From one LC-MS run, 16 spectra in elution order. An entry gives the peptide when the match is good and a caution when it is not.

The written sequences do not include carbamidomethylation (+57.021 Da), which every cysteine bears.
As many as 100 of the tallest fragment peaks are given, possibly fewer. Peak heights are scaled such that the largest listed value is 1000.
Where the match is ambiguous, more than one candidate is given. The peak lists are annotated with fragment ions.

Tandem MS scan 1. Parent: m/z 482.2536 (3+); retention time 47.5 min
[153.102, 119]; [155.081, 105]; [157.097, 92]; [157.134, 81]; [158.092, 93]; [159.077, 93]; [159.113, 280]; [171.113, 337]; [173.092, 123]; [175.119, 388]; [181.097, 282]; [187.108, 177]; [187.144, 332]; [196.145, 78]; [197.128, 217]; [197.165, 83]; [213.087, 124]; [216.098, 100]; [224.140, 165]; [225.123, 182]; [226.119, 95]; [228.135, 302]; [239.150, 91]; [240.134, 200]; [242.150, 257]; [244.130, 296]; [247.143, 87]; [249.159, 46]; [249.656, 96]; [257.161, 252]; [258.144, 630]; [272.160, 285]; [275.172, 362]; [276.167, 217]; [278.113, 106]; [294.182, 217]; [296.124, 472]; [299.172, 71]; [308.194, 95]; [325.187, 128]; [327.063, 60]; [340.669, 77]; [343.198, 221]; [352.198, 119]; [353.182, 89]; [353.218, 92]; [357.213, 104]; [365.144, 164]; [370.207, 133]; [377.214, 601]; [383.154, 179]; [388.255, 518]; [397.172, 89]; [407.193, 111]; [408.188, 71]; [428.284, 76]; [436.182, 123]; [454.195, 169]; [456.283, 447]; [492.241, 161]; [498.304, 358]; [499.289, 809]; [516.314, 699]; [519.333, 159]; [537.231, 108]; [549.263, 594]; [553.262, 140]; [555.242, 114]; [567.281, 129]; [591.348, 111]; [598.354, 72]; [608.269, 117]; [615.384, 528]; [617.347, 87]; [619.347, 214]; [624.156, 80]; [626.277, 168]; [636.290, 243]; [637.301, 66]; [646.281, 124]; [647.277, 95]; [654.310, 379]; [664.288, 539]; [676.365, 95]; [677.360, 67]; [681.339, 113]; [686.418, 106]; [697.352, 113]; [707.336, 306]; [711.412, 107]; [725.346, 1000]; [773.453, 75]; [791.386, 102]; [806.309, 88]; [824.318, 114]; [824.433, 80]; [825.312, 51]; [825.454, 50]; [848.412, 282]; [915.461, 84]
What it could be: unassigned
Some peaks fit a peptide that may have been co-isolated: KDVLYCDGDTTR, charge 3, m/z 481.56; its peaks: 175.119 y1; 244.130 b2; 276.167 y2; 343.198 b3; 377.214 y3; 456.283 b4; 492.241 y4; 549.263 y5; 619.347 b5; 664.288 y6; 824.318 y7

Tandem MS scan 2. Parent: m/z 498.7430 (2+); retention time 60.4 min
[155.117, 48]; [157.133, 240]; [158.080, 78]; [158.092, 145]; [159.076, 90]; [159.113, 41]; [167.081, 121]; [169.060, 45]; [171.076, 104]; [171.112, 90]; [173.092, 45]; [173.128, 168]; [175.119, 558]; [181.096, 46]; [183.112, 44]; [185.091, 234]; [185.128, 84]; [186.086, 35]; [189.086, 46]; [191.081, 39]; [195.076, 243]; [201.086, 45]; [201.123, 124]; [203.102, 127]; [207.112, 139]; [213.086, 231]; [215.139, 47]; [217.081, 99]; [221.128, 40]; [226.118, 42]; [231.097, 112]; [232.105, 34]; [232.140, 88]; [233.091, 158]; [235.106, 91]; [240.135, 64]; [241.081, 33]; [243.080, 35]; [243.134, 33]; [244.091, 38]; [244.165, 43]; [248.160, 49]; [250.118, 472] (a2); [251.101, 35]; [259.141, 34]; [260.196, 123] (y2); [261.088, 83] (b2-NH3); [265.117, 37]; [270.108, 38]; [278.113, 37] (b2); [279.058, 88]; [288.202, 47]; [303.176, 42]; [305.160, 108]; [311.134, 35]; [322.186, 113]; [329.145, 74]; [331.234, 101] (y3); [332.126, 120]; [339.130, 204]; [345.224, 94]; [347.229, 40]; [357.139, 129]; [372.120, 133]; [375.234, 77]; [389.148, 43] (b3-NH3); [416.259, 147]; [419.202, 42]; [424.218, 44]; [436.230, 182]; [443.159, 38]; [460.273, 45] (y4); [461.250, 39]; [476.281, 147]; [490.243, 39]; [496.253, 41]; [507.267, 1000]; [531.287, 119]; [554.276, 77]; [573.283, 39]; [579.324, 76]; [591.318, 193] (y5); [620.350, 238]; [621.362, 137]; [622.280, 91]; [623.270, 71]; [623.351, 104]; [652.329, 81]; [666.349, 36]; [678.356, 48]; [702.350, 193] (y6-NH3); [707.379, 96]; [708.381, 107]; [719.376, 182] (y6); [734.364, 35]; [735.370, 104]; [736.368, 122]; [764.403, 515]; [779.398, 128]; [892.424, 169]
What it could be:
* NYQMEALK: 85%
* anything else: 15%
Matched intensity: 13%
Apparently also in the isolation window: TDTFDQIR, charge 2, m/z 498.24; its peaks: 175.119 y1; 217.081 b2; 288.202 y2; 416.259 y3; 531.287 y4; 678.356 y5; 779.398 y6

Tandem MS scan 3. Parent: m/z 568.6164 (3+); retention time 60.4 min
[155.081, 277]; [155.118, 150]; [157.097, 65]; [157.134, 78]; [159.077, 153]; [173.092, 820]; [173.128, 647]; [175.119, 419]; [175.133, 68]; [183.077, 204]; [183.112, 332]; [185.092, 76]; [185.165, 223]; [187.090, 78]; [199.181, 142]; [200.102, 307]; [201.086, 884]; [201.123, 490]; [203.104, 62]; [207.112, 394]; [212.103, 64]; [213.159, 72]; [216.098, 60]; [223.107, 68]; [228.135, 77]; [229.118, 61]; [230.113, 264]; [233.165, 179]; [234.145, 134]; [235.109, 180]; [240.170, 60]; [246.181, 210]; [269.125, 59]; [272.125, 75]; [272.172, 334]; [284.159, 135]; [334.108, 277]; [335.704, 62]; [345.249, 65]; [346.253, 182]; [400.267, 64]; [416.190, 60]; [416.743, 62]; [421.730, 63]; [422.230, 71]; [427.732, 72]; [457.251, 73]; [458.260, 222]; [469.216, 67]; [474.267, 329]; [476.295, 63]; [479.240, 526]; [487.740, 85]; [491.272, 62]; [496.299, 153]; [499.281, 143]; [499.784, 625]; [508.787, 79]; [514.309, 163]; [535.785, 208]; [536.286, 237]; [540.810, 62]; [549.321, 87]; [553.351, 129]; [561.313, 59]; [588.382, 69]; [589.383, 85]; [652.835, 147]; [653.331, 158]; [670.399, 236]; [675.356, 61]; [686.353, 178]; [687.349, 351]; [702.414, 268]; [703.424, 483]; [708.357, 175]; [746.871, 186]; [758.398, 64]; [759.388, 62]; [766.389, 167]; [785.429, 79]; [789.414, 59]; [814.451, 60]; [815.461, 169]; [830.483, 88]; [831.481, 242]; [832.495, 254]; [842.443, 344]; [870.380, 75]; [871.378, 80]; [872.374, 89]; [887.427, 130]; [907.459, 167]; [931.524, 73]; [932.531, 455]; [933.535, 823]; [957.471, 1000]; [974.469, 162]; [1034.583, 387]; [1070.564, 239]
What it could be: unidentified

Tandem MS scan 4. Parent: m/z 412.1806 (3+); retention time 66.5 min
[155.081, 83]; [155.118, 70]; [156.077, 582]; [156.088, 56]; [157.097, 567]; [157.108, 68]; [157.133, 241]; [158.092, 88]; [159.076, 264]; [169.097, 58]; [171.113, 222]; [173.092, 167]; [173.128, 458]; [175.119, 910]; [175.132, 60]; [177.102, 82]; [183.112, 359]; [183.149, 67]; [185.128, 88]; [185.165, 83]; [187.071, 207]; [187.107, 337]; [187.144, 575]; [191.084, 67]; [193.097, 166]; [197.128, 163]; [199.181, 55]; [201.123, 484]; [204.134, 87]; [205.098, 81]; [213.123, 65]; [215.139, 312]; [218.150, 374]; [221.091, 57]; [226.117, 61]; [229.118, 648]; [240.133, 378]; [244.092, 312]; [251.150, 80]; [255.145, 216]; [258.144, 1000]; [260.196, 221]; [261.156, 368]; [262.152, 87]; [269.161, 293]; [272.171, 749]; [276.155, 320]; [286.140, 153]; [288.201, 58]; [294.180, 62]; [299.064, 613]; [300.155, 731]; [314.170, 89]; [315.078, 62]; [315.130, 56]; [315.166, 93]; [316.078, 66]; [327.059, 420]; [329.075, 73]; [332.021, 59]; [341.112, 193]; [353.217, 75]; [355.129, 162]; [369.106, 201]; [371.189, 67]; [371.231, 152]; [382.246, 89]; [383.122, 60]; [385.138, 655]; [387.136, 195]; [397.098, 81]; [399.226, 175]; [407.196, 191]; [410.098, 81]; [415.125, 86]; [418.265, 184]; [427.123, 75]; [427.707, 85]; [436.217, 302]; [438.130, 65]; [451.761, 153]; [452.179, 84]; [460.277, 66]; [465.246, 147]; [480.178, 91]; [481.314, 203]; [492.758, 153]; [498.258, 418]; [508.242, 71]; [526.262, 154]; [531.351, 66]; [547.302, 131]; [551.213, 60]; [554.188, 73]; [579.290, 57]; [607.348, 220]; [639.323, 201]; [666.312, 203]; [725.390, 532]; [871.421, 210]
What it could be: none found

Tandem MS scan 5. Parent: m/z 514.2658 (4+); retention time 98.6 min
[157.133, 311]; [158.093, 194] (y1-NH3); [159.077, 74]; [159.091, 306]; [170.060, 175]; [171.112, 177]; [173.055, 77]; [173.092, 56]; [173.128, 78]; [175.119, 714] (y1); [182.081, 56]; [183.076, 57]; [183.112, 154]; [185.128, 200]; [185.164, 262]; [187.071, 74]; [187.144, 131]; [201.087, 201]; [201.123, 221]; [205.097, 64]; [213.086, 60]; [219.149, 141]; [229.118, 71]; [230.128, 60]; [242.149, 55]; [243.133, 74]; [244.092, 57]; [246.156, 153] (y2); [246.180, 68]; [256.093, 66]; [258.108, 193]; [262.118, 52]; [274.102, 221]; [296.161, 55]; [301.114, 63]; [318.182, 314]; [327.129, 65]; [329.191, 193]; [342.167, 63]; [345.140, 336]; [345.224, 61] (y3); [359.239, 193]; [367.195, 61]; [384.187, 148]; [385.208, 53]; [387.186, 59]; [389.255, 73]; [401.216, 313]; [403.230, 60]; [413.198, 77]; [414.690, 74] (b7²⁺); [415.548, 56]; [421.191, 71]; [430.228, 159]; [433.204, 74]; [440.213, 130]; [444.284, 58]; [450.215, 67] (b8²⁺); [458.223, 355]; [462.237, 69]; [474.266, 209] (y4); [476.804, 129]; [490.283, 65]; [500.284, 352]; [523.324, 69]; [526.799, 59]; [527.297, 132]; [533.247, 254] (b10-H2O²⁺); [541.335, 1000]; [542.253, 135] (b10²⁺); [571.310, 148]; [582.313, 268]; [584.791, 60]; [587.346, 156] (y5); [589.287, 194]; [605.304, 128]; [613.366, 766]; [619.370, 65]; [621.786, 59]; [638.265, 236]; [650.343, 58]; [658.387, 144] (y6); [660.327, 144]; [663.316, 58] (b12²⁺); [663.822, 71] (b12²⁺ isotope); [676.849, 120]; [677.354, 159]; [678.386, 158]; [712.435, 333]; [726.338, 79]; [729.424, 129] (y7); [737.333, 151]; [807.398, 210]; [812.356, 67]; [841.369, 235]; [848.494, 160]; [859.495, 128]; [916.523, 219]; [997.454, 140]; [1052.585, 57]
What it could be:
* HFVSHYGAPSIEAALEVAR: 99%
Matched intensity: 16%
Apparently also in the isolation window: ISGEALMGDQGFGLHPPTVK, charge 4, m/z 514.26; its peaks: 201.123 b2; 246.180 y2; 387.186 b4; 444.284 y4; 458.223 b5; 541.335 y5; 571.310 b6; 848.494 y8; 1052.585 y10

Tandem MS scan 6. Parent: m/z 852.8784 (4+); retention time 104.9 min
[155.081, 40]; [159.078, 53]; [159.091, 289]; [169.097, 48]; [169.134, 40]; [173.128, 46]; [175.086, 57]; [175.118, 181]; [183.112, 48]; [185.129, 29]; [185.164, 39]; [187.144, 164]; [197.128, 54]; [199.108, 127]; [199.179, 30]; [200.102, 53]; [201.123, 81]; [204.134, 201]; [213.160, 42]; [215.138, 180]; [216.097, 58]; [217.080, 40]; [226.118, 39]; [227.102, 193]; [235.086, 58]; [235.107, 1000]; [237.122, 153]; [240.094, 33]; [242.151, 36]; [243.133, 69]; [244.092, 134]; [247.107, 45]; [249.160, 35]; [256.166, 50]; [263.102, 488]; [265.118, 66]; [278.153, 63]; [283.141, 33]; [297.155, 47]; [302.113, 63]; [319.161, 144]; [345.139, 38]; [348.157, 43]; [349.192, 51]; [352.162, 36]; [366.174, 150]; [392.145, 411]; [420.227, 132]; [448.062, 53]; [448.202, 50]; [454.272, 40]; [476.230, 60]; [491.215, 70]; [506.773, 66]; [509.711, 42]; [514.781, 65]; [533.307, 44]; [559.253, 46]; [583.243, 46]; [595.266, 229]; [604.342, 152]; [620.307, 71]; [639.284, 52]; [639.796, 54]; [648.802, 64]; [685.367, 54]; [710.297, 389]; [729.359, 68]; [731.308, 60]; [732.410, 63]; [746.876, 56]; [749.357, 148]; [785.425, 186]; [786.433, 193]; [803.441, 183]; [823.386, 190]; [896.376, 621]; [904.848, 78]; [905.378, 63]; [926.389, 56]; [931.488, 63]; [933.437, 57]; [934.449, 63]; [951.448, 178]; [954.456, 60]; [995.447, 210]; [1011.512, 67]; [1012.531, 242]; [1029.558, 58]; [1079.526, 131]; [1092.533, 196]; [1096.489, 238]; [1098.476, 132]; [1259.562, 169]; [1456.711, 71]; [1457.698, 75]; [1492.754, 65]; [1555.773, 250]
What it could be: none found

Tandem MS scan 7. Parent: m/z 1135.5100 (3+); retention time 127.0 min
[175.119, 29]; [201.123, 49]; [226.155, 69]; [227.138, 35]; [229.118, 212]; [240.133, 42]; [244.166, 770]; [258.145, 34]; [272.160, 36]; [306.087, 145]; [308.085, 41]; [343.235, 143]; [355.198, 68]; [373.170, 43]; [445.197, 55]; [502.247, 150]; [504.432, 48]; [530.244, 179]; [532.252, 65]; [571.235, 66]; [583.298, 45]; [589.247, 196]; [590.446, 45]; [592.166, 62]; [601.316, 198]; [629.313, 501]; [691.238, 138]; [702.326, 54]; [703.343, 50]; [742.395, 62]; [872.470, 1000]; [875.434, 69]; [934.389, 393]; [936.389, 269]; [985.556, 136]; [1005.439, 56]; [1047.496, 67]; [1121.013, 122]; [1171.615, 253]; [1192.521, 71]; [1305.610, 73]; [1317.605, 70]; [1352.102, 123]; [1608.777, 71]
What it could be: unassigned

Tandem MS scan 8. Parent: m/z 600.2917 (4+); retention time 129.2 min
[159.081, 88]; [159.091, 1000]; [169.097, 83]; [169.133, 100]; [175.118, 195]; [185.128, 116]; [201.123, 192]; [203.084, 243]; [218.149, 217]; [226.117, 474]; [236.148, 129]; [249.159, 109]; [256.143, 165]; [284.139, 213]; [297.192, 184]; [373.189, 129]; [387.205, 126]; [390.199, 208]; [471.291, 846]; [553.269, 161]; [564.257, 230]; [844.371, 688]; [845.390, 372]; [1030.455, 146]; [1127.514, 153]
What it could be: no peptide assigned

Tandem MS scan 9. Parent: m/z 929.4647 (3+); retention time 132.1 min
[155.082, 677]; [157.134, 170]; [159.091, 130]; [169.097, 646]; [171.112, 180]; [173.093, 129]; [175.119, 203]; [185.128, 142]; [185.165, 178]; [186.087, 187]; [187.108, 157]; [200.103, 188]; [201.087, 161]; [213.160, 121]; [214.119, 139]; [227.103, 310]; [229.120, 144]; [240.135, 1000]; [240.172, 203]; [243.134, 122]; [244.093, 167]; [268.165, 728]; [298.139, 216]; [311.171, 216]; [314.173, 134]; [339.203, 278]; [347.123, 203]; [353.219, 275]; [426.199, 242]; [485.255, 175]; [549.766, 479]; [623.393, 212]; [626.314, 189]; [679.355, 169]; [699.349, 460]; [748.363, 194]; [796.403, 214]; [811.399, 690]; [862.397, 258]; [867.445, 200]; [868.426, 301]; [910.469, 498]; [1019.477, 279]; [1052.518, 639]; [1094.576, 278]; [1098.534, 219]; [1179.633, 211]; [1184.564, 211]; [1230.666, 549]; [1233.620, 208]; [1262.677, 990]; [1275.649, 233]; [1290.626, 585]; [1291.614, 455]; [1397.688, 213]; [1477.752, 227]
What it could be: not identified
Some peaks fit a peptide that may have been co-isolated: APAAADWIAGQMPGLAPAAIVNATSFSGK, charge 3, m/z 928.48; its peaks: 169.097 b2; 240.135 b3; 311.171 b4; 626.314 y6; 796.403 b8; 811.399 y8; 910.469 y9; 1052.518 b11; 1262.677 y13

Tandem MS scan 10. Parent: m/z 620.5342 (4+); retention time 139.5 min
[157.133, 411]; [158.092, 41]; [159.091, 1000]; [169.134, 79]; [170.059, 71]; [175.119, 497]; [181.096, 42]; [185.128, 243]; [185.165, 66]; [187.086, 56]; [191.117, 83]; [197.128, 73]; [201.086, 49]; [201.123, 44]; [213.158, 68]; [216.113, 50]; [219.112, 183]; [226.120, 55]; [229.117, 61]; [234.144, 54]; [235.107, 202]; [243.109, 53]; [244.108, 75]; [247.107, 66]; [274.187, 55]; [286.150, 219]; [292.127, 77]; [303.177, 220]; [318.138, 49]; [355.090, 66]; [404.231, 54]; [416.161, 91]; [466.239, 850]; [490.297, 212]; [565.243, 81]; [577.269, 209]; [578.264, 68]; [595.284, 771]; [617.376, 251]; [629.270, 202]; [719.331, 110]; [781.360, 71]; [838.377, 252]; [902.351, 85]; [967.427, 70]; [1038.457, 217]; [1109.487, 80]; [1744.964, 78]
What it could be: no confident match

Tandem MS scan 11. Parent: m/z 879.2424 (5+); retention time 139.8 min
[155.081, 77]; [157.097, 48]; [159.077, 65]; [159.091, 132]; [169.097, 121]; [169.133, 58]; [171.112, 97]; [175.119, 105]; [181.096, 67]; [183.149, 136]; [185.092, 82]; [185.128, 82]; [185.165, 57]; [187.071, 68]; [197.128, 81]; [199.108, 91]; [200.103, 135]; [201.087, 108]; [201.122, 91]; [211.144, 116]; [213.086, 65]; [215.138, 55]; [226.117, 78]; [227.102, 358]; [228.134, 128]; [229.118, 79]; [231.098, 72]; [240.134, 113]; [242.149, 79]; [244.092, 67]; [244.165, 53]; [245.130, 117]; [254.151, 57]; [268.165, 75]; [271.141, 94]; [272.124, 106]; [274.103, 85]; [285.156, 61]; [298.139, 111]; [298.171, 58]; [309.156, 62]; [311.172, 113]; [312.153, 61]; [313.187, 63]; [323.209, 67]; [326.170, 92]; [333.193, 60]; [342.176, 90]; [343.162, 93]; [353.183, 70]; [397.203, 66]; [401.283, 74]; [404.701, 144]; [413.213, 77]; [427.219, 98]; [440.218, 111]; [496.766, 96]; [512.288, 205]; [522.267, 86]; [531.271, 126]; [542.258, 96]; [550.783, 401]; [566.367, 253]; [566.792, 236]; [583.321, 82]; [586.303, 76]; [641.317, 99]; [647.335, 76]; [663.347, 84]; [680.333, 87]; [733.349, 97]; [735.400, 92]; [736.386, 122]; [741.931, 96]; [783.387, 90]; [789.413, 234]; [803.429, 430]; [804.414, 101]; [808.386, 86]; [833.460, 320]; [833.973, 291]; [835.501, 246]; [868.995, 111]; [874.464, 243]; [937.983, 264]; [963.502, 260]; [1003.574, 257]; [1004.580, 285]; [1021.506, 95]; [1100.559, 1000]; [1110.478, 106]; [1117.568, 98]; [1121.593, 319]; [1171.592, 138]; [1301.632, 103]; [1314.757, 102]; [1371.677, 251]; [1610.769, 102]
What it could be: no confident match

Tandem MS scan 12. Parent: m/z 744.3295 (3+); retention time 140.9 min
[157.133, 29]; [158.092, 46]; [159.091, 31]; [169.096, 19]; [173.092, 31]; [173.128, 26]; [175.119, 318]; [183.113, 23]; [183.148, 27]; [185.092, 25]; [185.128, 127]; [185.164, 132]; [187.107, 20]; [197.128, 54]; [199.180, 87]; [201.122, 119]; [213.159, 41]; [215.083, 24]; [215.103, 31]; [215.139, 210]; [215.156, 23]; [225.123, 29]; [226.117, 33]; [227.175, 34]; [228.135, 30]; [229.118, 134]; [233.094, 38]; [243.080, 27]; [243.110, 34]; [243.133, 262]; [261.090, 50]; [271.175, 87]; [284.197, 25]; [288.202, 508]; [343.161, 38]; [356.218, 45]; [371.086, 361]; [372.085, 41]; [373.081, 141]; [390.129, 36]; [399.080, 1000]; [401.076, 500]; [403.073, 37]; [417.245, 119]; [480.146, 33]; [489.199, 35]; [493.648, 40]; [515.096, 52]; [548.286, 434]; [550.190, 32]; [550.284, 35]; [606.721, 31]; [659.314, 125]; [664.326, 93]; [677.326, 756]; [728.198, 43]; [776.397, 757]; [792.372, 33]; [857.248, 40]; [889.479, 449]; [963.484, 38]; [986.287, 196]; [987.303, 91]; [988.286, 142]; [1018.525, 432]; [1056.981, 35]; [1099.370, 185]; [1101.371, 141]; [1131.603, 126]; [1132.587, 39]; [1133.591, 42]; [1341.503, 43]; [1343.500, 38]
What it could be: unknown

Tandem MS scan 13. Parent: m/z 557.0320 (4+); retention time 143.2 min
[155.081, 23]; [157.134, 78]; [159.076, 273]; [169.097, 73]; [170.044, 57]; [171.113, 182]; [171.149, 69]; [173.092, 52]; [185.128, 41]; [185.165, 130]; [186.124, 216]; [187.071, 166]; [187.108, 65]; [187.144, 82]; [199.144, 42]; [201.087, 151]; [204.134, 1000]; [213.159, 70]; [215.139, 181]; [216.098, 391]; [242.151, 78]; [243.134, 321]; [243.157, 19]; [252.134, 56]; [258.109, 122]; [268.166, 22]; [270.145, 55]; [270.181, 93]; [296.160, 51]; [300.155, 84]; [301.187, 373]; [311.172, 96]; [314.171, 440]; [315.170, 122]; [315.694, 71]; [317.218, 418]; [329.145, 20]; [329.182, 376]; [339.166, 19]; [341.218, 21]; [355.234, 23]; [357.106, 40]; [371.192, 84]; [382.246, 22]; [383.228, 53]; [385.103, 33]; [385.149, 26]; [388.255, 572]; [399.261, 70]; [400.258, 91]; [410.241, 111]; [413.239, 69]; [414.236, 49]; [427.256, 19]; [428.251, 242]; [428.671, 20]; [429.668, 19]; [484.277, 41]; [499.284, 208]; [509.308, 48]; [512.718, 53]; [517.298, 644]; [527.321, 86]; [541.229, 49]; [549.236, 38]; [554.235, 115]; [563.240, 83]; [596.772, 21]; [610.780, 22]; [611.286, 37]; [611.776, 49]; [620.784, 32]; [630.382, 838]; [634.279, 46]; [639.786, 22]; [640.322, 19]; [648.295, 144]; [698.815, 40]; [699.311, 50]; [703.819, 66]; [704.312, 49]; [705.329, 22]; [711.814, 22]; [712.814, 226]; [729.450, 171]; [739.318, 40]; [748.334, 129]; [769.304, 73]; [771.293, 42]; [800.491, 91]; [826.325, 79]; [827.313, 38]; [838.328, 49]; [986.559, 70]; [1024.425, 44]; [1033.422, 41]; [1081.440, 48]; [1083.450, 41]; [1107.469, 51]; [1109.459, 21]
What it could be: none found

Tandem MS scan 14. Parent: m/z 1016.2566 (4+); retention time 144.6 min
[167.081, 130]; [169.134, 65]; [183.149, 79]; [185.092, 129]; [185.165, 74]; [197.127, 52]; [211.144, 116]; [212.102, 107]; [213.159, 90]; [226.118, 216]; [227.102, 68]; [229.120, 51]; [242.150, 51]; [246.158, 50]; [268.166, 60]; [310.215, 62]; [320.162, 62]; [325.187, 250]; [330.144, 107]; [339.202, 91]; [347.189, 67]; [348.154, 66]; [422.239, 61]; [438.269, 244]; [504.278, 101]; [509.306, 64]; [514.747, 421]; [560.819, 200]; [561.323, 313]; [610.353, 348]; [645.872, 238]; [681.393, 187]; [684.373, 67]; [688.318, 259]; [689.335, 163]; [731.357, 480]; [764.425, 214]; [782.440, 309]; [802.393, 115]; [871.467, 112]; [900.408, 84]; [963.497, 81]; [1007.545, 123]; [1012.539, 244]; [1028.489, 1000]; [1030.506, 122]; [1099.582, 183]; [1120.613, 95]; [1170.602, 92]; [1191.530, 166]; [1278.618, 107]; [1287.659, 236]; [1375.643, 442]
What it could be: unknown

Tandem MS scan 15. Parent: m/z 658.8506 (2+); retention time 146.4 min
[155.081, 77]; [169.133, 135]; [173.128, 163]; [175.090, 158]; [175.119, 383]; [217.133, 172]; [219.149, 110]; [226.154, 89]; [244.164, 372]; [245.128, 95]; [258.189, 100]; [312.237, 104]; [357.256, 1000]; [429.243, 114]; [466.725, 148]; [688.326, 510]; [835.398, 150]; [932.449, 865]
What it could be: unknown

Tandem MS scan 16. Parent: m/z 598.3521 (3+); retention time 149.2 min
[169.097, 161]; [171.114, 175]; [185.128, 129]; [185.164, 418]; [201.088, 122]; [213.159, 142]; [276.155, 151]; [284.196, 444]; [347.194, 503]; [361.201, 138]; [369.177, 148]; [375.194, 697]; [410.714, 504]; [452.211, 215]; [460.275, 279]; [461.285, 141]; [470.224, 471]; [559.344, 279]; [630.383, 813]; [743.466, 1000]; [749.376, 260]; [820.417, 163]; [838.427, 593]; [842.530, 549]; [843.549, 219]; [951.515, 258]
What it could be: not identified

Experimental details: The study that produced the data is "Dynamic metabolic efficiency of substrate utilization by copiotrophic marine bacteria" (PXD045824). Organisms in this study: Alteromonas macleodii and Ruegeria pomeroyi DSS-3. Sample details: strain: DSS-3; material: cells; medium: acetate. Enzyme: trypsin. MS/MS acquired on Orbitrap Fusion.